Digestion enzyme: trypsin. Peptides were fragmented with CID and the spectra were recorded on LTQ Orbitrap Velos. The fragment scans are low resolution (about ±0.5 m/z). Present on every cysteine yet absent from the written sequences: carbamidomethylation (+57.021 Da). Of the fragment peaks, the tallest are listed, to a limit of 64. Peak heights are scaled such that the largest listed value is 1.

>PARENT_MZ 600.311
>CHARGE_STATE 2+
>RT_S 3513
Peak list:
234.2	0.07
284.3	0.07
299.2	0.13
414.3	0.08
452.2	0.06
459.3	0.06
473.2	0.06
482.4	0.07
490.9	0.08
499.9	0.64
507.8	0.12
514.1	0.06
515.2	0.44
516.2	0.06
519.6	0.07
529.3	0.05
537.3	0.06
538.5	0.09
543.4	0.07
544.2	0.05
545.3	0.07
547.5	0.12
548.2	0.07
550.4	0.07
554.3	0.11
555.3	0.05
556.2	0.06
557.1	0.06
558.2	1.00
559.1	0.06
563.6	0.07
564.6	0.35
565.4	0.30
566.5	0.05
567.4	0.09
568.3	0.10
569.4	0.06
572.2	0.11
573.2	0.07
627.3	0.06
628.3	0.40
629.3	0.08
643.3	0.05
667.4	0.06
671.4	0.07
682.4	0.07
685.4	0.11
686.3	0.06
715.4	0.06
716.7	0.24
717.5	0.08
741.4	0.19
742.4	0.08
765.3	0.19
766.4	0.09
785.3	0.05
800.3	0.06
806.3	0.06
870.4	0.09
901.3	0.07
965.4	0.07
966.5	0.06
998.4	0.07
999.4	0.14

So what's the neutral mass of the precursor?
A neutral mass of 1198.607 Da follows from (m/z − 1.00728) × 2.

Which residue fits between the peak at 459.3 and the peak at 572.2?
The residue mass of leucine or isoleucine (L/I) is 113.1, which matches the gap of 112.9.

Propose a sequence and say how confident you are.
VTEELLTDNR[Label:13C(6)15N(4)]
Estimated confidence: confident

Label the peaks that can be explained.
299.2 is y2, 414.3 is y3, 459.3 is b4, 515.2 is y4, 516.2 is y4+i, 554.3 is b5-H2O, 555.3 is b5-H2O+i, 572.2 is b5, 628.3 is y5, 629.3 is y5+i, 667.4 is b6-H2O, 685.4 is b6, 686.3 is b6+i, 741.4 is y6, 742.4 is y6+i, 870.4 is y7, 901.3 is b8, 998.4 is b9-NH3, 999.4 is y8

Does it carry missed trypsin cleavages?
Missed sites: 0.

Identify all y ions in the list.
y2, y3, y4, y5, y6, y7 and y8.

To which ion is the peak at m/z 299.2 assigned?
The peak at m/z 299.2 is y2: the last 2 residues (NR), charge 1+.